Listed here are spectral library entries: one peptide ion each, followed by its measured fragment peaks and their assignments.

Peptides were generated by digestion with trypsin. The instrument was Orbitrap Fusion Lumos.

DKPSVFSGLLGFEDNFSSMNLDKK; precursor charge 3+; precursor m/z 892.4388
120.081 74 imm. F
129.102 100 y1-H2O
147.112 9 y1
167.081 11 int PS-H2O
177.102 17 int GF-CO
184.108 12
185.091 17 int PS
205.096 12 int GF
209.091 26
226.118 52 b2-H2O
244.129 22 b2
258.145 9 int SGL
266.150 21 int PSV-H2O
274.118 9
275.208 35 y2
284.161 24 int PSV
377.218 11
390.233 18 y3
403.233 11
527.285 10 b5
617.362 27 y5
660.372 16
670.356 10
688.370 12
748.400 20 y6
818.404 27 b8
835.432 35 y7
922.466 83 y8
931.481 30 b9
1069.532 32 y9
1101.578 12
1183.586 18 y10
1184.554 21
1281.580 9 y11-NH3
1298.603 31 y11
1427.646 25 y12
1631.716 10
1631.746 19 y14
1632.724 13
2432.182 12 y22
Confidence: 99%

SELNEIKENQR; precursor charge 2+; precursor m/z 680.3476
126.055 4
129.102 5
154.050 3
175.119 9 y1
189.087 21 a2
215.138 3
217.081 45 b2
226.118 3
228.133 9 int LN
244.093 10 int NE
303.178 4 y2
330.165 8 b3
354.174 3
357.176 14 int ELN
394.226 4 y6²⁺
417.219 16 y3
444.207 7 b4
491.298 4
528.244 3
546.262 36 y4
556.228 4 b5-NH3
563.797 5 y9-NH3²⁺
573.249 16 b5
641.307 3
657.330 7 y5-NH3
671.342 3 parent-H2O²⁺
674.356 66 y5
716.407 3
787.440 51 y6
898.474 9 y7-H2O
916.479 35 y7
1013.499 18 y8-NH3
1030.524 68 y8
1041.501 3
1126.580 6 y9-NH3
1143.607 52 y9
1272.653 6 y10
1283.620 3
1342.657 13
1359.681 100 parent
Confidence: 99%

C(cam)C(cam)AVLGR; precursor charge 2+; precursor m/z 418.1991
102.000 4
116.016 7
120.080 4
129.102 7
133.043 32 a1
139.050 12
143.117 4 int AV-CO
144.011 4
147.113 7
158.092 8 y1-NH3
161.038 9
171.113 6 int AV
173.128 4
175.119 25 y1
178.064 54
204.079 9 int C(cam)A-CO
213.033 5
215.114 9 y2-NH3
218.150 7
230.059 5
232.075 4 int C(cam)A
232.140 17 y2
275.063 4
276.047 4
284.068 7
293.074 4 a2
301.095 10
304.041 5
321.068 12 b2
328.197 13 y3-NH3
331.143 7 int C(cam)AV
341.218 5 int AVLG
345.223 44 y3
375.078 4
392.104 16 b3
444.292 45 y4
515.329 100 y5
658.331 5 y6-NH3
675.360 41 y6
817.376 8
Confidence: 99%

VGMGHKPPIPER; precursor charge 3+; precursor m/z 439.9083
104.053 8 imm. M
110.071 23 imm. H
120.080 6
129.102 37 a2
130.086 4
147.112 5
157.097 8 b2
167.093 7 int GH-CO
169.097 5
175.119 19 y1
195.087 13 int GH
201.110 4 y3²⁺
223.155 7
266.124 7
266.161 9 int HK
288.145 4
323.183 6 int GHK
326.128 5 int MGH
355.154 16
383.149 10 int GMGH
384.190 4 y3-NH3
390.227 5
401.214 49 y3
404.743 6
431.765 6
454.221 7 int MGHK
511.244 15
611.351 25 y5
614.398 7
628.373 13
650.350 7
651.353 11
691.373 5 y6-NH3
708.402 100 y6
741.464 6
779.445 6
790.442 6
836.498 13 y7
889.508 8
1218.632 18 y11
Confidence: 99%

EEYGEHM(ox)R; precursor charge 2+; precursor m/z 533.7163
102.055 8 a1
110.071 6 imm. H
136.075 56 imm. Y
175.119 10 y1
195.076 10
198.111 4
213.086 11
221.090 4 int YG
230.109 4
231.097 37 a2
241.081 19 b2-H2O
258.156 14 y2-CH4SO
259.092 30 b2
322.154 10 y2
350.134 5 int EYG
395.214 29 y3-CH4SO
404.144 8 b3-H2O
459.212 18 y3
461.165 6 b4-H2O
524.257 11 y4-CH4SO
581.278 74 y5-CH4SO
588.253 11 y4
627.265 3 y5-H2O
645.275 60 y5
699.268 4
727.272 6 b6-H2O
727.317 4
744.341 100 y6-CH4SO
791.317 7 y6-NH3
808.339 77 y6
855.373 14
873.385 7 y7-CH4SO
919.370 12 y7-H2O
937.382 8 y7
966.404 16
984.414 79
1002.425 8
1030.404 8
1048.410 39
1066.420 12 parent
Confidence: 99%